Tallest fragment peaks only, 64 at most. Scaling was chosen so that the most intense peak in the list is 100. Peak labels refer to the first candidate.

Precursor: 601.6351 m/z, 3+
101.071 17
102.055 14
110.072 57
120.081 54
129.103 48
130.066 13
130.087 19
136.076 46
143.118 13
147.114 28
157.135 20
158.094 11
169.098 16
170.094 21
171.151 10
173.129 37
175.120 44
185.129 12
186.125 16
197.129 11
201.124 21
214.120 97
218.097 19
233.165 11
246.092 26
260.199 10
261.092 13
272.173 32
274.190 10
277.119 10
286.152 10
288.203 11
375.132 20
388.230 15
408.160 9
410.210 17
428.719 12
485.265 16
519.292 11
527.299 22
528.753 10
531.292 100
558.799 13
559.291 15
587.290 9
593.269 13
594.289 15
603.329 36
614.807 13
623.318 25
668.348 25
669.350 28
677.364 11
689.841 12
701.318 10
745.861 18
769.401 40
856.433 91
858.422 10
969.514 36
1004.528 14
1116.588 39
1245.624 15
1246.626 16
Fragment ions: 175.120 -> y1, 531.292 -> y5, 668.348 -> y6, 769.401 -> y7, 856.433 -> y8, 428.719 -> y8++, 969.514 -> y9, 485.265 -> y9++, 1116.588 -> y10, 558.799 -> y10++, 1245.624 -> y11, 623.318 -> y11++, 745.861 -> y13++, 214.120 -> b3, 158.094 -> y1-NH3, 614.807 -> y11-NH3++, 410.210 -> b5-NH3, 186.125 -> a3, 169.098 -> internal-PA, 173.129 -> internal-LS-CO, 201.124 -> internal-LS, 218.097 -> internal-NM-CO, 246.092 -> internal-NM, 261.092 -> internal-ME, 277.119 -> internal-EF, 375.132 -> internal-NME, 408.160 -> internal-MEF, 102.055 -> Imm-E, 110.072 -> Imm-H, 120.081 -> Imm-F, 1246.626 -> y11 isotope
Sequence: GGVVNMEFLSTHPASTR
How sure: secure
Not ruled out: none found
Formula: C77H123N23O25S; Calculated monoisotopic mass: 1801.8781 Da; Precursor error: +3.0 ppm; Bonds covered: 10 of 16; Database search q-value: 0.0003; Precursor neutral mass: 1801.883 Da

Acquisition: Sample species: Saccharomyces cerevisiae. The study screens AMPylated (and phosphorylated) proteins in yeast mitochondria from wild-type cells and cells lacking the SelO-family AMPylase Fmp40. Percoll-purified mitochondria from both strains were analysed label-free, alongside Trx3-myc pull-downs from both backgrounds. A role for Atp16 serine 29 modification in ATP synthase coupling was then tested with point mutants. Recorded for this sample: material: mitochondria; genotype: fmp40 deletion; method: Orbitrap Exploris 480, DDA positive mode. The digest was prepared with trypsin. The data were collected using HCD fragmentation.